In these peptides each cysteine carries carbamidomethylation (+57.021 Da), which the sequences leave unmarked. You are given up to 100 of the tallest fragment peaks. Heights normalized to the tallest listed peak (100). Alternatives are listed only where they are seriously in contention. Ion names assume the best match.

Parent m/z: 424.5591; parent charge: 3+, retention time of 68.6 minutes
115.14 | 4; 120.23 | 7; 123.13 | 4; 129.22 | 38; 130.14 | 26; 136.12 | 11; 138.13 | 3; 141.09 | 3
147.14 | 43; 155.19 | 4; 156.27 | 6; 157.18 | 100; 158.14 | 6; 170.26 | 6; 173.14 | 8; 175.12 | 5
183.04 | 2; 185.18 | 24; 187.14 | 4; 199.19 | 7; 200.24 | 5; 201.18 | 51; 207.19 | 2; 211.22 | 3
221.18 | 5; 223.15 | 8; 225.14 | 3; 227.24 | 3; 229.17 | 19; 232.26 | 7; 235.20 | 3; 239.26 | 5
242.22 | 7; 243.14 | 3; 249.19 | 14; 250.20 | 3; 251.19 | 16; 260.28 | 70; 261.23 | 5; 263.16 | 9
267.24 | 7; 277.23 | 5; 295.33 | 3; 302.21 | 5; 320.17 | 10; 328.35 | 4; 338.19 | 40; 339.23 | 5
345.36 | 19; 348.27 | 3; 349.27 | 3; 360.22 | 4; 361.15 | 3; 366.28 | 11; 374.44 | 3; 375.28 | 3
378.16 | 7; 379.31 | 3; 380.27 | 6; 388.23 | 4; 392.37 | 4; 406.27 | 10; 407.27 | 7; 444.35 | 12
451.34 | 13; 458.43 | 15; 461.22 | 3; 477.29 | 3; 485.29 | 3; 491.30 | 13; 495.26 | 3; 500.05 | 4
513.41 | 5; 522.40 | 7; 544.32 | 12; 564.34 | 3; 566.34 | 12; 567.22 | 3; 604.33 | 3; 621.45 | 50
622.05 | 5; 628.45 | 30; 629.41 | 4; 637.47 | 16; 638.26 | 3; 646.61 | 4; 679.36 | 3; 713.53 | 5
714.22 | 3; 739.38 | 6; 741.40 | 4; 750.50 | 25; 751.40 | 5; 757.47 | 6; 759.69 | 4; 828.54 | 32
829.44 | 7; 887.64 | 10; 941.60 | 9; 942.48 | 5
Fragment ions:
147.14,y(1) +K
260.28,y(2) +L
637.47,y(5) +DFD
887.64,y(7) +HL
444.35,y(7)++
544.32,y(9)++ +AE
185.18,b(2) +AL
129.22,y(1)-H2O
242.22,y(2)-H2O
157.18,a(2)
750.50,y(6) or b(7)
120.23,F immonium
ID: ALAEHLDFDLK - secure, 99%
Chemical formula: C58H90N14O18
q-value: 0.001
Protein match: UvrABC system protein A (uvrA, Q46577)
Residues: 332-342
Organism: Deinococcus radiodurans
Observed mass: 1270.655 Da
Order not fixed by the main ion series: A1-L2, A3-E4, H5-L6, D7-D9

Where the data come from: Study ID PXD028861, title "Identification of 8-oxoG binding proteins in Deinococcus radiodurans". The sample is from Deinococcus radiodurans R1 = ATCC 13939 = DSM 20539. Lysates were pulled down with biotinylated 8-oxoG or unmodified 24-mer RNA on streptavidin beads and eluted with high salt. The eluate was run briefly into SDS-PAGE and digested with trypsin in-gel. LC-MS/MS on Orbitrap, with Sequest HT spectral counting. Recorded for this sample: strain: R1 (ATCC 13939); material: whole-cell lysate; genotype: wild type; treatment: 8-oxoG-modified RNA bait; medium: TGY; time: harvested at OD600 0.8; extract: RNA affinity pull-down eluate. The protease here was trypsin. Fragmentation | HCD. Fragments were measured at unit resolution, so match them within 0.5 m/z.